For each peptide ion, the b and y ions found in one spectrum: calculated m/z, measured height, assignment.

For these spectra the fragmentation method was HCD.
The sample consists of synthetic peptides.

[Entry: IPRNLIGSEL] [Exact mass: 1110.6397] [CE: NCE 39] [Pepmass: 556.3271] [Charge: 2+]
#Peak m/z	relative abundance	Annotation
594.372	1.00	b5
132.102	0.53	y1
998.563	0.53	y9
707.456	0.50	b6
481.288	0.46	b4
764.478	0.43	b7
980.552	0.42	b9
851.510	0.34	b8
367.245	0.11	b3
901.510	0.07	y8
261.145	0.06	y2
297.690	0.04	b5^2
348.177	0.03	y3
211.144	0.02	b2
$$$$

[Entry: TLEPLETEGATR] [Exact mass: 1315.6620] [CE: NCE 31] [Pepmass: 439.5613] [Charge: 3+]
#Peak m/z	relative abundance	Annotation
404.225	1.00	y4
215.139	0.39	b2
533.268	0.28	y5
634.315	0.26	y6
441.234	0.21	b4
344.182	0.17	b3
554.318	0.09	b5
175.119	0.09	y1
347.204	0.09	y3
683.361	0.07	b6
763.358	0.05	y7
276.167	0.04	y2
317.661	0.03	y6^2
876.442	0.03	y8
608.314	0.02	y11^2
784.409	0.02	b7
487.251	0.01	y9^2
$$$$

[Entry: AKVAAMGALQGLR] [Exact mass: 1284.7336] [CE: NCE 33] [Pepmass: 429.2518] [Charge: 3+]
#Peak m/z	relative abundance	Annotation
473.283	1.00	y4
345.224	0.70	y3
586.367	0.36	y5
175.119	0.28	y1
714.426	0.26	y7
700.381	0.24	b8
629.344	0.21	b7
441.282	0.14	b5
370.245	0.07	b4
200.139	0.07	b2
288.203	0.05	y2
657.404	0.05	y6
293.687	0.05	y5^2
299.208	0.04	b3
572.323	0.04	b6
813.465	0.02	b9
237.145	0.02	y4^2
845.466	0.02	y8
315.176	0.02	b7^2
916.503	0.01	y9
350.694	0.01	b8^2
329.206	0.01	y6^2
987.540	0.01	y10
286.665	0.01	b6^2
$$$$

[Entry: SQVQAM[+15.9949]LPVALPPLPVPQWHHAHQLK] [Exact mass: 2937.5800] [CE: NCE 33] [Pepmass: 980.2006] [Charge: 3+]
#Peak m/z	relative abundance	Annotation
892.989	1.00	y15^2
216.098	0.53	b2
1281.660	0.24	y10
1784.971	0.21	y15
641.334	0.20	y10^2
1477.781	0.18	y12
315.166	0.15	b3
514.262	0.12	b5
739.394	0.12	y12^2
1083.110	0.10	y19^2
733.410	0.09	y6
661.297	0.09	b6
525.314	0.08	y4
774.381	0.08	b7
1687.918	0.07	y14
596.352	0.07	y5
844.463	0.06	y14^2
870.469	0.06	y7
388.255	0.05	y3
443.225	0.05	b4
949.531	0.04	y16^2
985.050	0.03	y17^2
1056.549	0.03	y8
147.113	0.03	y1
1590.865	0.03	y13
1154.624	0.02	b11
795.936	0.02	y13^2
1041.540	0.02	b10
1380.728	0.02	y11
260.197	0.02	y2
970.503	0.01	b9
$$$$

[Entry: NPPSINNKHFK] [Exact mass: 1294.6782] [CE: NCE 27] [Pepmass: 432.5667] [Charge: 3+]
#Peak m/z	relative abundance	Annotation
542.799	1.00	y9^2
591.325	0.19	y10^2
433.230	0.17	b8^2
494.272	0.15	y8^2
294.181	0.07	y2
431.240	0.07	y3
212.103	0.06	b2
450.756	0.04	y7^2
987.537	0.03	y8
147.113	0.03	y1
787.421	0.03	y6
900.505	0.02	y7
673.378	0.02	y5
509.272	0.01	b5
280.171	0.01	y4^2
559.335	0.01	y4
575.294	0.01	b10^2
337.193	0.01	y5^2
216.124	0.01	y3^2
309.156	0.01	b3
623.315	0.01	b6
1084.590	0.01	y9
$$$$

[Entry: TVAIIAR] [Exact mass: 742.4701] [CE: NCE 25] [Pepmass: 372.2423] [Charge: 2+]
#Peak m/z	relative abundance	Annotation
543.361	1.00	y5
201.123	0.22	b2
472.324	0.12	y4
359.240	0.09	y3
272.160	0.05	b3
175.119	0.04	y1
642.430	0.02	y6
246.156	0.02	y2
385.245	0.01	b4
236.666	0.01	y4^2
321.719	0.01	y6^2
$$$$

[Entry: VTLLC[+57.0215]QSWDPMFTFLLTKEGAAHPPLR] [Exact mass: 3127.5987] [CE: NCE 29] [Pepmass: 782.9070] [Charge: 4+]
#Peak m/z	relative abundance	Annotation
482.309	1.00	y4
1013.551	0.98	y18^2
676.036	0.80	y18^3
899.504	0.42	y16^2
314.207	0.40	b3
201.123	0.40	b2
1071.064	0.38	y19^2
825.970	0.38	y15^2
701.912	0.30	y13^2
645.370	0.30	y12^2
714.379	0.28	y19^3
588.828	0.27	y11^2
427.292	0.26	b4
775.446	0.25	y14^2
1207.620	0.25	y21^2
901.445	0.20	y23^3
715.381	0.20	b6
1164.104	0.17	y20^2
818.463	0.17	y8
947.506	0.16	y9
1103.519	0.14	b9
175.119	0.14	y1
619.367	0.14	y5
538.304	0.12	y10^2
587.322	0.12	b5
600.005	0.12	y16^3
805.416	0.11	y21^3
241.658	0.11	y4^2
965.024	0.11	y17^2
1176.648	0.10	y11
385.256	0.10	y3
690.405	0.09	y6
1075.601	0.08	y10
802.413	0.08	b7
1271.649	0.08	y22^2
310.187	0.07	y5^2
550.982	0.06	y15^3
848.102	0.05	y22^3
1331.612	0.05	b11
409.735	0.04	y8^2
643.685	0.04	y17^3
468.277	0.04	y13^3
517.300	0.04	y14^3
$$$$

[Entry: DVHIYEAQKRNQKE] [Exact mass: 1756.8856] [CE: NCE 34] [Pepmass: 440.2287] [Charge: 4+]
#Peak m/z	relative abundance	Annotation
352.162	1.00	b3
515.271	0.97	y12^3
501.278	0.92	y8^2
647.331	0.64	y10^2
565.799	0.60	y9^2
465.246	0.47	b4
334.521	0.37	y8^3
401.730	0.35	y6^2
465.759	0.30	y7^2
148.060	0.27	y1
414.219	0.22	b10^3
703.873	0.21	y11^2
548.294	0.20	y13^3
628.309	0.20	b5
276.155	0.14	y2
757.352	0.10	b6
469.584	0.09	y11^3
215.103	0.08	b2
431.890	0.08	y10^3
674.358	0.07	y5
802.453	0.07	y6
337.683	0.05	y5^2
518.257	0.05	y4
537.618	0.04	b13^3
620.825	0.04	b10^2
379.179	0.03	b6^2
930.512	0.02	y7
1001.549	0.02	y8
310.842	0.02	y7^3
828.389	0.02	b7
377.535	0.01	y9^3
$$$$

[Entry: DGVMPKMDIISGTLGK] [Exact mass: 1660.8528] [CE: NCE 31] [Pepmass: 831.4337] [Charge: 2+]
#Peak m/z	relative abundance	Annotation
272.124	1.00	b3
630.355	0.82	y12^2
1259.703	0.62	y12
695.875	0.44	y13^2
773.920	0.38	y15^2
204.134	0.36	y2
1034.555	0.32	y10
562.320	0.25	y6
317.218	0.20	y3
147.113	0.19	y1
903.515	0.17	y9
1187.580	0.16	b11
475.287	0.09	y5
675.404	0.08	y7
581.829	0.07	y11^2
594.294	0.06	b11^2
987.464	0.06	b9
1100.548	0.06	b10
418.266	0.04	y4
173.056	0.04	b2
$$$$

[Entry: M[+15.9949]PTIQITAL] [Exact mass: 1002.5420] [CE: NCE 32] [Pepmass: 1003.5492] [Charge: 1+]
#Peak m/z	relative abundance	Annotation
587.286	1.00	b5
245.095	0.96	b2
459.227	0.58	b4
346.143	0.57	b3
700.370	0.53	b6
545.329	0.11	y5
$$$$

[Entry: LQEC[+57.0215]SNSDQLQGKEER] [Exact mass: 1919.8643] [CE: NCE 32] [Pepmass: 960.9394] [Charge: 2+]
#Peak m/z	relative abundance	Annotation
618.321	1.00	y5
242.150	0.75	b2
987.522	0.73	y8
1390.656	0.61	y12
1189.581	0.58	y10
746.379	0.58	y6
840.368	0.53	y14^2
1679.729	0.52	y14
859.463	0.52	y7
433.204	0.45	y3
1303.624	0.44	y11
304.162	0.44	y2
1550.686	0.40	y13
371.193	0.35	b3
775.847	0.35	y13^2
1102.549	0.35	y9
175.119	0.26	y1
561.299	0.16	y4
904.397	0.15	y15^2
934.357	0.14	b8
695.831	0.13	y12^2
595.294	0.10	y10^2
531.223	0.10	b4
1175.500	0.07	b10
$$$$